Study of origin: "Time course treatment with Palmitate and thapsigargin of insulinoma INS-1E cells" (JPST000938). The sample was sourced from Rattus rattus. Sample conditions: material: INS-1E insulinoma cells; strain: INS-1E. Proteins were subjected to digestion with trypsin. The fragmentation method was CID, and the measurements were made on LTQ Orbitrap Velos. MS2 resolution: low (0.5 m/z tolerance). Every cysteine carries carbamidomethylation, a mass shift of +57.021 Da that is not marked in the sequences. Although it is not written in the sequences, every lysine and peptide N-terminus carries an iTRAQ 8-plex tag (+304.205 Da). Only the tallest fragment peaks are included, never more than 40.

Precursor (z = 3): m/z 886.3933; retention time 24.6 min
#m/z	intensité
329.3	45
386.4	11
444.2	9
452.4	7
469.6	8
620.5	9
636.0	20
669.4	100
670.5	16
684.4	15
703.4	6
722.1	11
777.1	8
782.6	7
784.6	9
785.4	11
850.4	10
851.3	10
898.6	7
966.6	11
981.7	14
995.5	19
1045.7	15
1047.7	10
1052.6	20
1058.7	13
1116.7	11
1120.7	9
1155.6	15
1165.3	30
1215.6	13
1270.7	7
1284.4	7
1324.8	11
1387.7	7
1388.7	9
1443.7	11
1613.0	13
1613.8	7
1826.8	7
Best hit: SSRFEEDDGDVAM(ox)NDPQDGPR
Match confidence: 0.99
PTMs: oxidation on M13 | Theoretical neutral mass: 2656.1614 Da | Mass error: -1.3 ppm | Bonds covered: 11 of 20 | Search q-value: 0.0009
Fragment ions: y3 at 329.3 | y4 at 444.2 | b8++ at 636.0 | y6 at 669.4 | y6 13C at 670.5 | b10++ at 722.1 | b4 at 782.6 | y7 at 784.6 | y8 at 898.6 | y9 at 1045.7 | y10 at 1116.7 | b7 at 1155.6 | b18++ at 1165.3 | y11 at 1215.6 | b8 at 1270.7 | y13 at 1387.7 | b12 at 1613.0 | b12 13C at 1613.8